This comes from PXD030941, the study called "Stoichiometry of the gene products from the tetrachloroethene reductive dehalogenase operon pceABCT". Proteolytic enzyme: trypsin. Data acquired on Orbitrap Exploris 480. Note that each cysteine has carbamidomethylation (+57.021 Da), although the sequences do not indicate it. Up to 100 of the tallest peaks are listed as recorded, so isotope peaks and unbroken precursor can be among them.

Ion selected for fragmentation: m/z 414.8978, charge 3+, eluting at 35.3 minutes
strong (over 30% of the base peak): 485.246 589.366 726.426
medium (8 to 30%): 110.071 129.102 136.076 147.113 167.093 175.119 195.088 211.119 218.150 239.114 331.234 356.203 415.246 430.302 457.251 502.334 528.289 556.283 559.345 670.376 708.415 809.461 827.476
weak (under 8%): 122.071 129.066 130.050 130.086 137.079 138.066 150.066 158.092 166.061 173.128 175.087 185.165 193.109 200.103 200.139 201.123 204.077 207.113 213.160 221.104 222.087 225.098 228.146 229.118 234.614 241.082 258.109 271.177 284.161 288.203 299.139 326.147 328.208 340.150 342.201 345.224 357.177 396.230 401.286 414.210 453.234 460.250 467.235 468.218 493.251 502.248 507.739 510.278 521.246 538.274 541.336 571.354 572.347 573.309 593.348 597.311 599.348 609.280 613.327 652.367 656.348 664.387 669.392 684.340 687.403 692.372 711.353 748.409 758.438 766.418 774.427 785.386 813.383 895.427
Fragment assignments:
147.113  y1
218.150  y2
331.234  y3
430.302  y4
559.345  y5
687.403  y6
758.438  y7
228.146  b2
356.203  b3
485.246  b4
556.283  b5
684.340  b6
813.383  b7
129.102  y1-18
130.086  y1-17
200.139  y2-18
201.123  y2-17
541.336  y5-18
669.392  y6-18
670.376  y6-17
211.119  b2-17
467.235  b4-18
468.218  b4-17
234.614  b4-17(2+)
538.274  b5-18
895.427  b8-17
328.208  a3
457.251  a4
528.289  a5
656.348  a6
785.386  a7
342.201  internal-EVI
357.177  internal-QEV
414.210  internal-RQE
Ranking:
- ARQEAQEVIAK, 0.99
PTMs: none | Chemical formula: C52H91N17O18 | Theoretical neutral mass: 1241.6728 Da | Error: -1.0 ppm | Bond coverage: 9 of 10 | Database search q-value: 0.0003 | Residues the ladder does not order: A1-R2